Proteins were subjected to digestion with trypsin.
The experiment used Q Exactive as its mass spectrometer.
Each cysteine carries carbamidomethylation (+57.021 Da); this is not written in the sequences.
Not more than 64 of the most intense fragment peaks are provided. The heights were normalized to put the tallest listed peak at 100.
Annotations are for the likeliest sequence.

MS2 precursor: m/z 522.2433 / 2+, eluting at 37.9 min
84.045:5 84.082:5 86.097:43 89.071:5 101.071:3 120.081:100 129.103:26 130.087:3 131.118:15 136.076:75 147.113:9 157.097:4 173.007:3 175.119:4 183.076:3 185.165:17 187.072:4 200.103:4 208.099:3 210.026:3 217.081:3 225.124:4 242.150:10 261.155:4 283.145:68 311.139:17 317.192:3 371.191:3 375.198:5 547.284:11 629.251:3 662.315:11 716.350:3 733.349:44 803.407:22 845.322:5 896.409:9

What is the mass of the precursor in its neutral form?
Mass (neutral) 1042.472 Da, computed as (m/z − 1.00728) × 2.

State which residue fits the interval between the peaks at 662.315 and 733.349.
Observed difference: 71.034. Matching residue: alanine (A). Residue mass: 71.037.

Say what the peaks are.
y1 +K (147.113), y2 +N (261.155), y3 +N (375.198), y5 +TA (547.284), y6 +D (662.315), y7 +A (733.349), y8 +Y (896.409), b2 +FY (311.139), y1-H2O (129.103), y1-NH3 (130.087), a2 (283.145), int(AD) (187.072), int(DT) (217.081), immonium K-NH3 (84.082), immonium F (120.081), immonium Y (136.076)

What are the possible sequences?
FYADTANNK - very high